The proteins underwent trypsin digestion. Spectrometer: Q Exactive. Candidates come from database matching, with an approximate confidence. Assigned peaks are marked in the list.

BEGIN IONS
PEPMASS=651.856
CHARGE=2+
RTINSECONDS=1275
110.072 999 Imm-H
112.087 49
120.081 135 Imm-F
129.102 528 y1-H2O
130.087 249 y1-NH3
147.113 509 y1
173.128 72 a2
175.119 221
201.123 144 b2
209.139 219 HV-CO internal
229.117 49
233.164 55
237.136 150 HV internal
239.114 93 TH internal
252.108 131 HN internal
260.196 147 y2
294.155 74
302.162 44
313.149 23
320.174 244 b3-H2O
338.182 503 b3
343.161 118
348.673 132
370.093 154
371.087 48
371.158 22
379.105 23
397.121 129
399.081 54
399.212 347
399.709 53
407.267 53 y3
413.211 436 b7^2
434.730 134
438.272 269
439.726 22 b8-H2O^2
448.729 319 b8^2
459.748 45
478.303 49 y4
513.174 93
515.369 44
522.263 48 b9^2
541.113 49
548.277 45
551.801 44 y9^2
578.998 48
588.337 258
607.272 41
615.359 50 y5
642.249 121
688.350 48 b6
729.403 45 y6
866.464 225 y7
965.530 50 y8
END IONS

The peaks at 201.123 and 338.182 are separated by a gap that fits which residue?
The gap comes to 137.059. The residue that fits is histidine (H), residue mass 137.059.

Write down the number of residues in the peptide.
Residues: 11.

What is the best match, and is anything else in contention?
1) VTHVHNHAFIK (confidence 0.99)

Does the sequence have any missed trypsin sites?
Zero missed sites.

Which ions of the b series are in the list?
b2, b3, b6, b7, b8 and b9.

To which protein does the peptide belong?
MLO-like protein 1 (MLO1, O49621), residues 211 to 221 (shared; other genes: 1).

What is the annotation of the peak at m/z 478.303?
The signal at m/z 478.303 corresponds to y4, namely the last 4 residues (AFIK), charge 1+.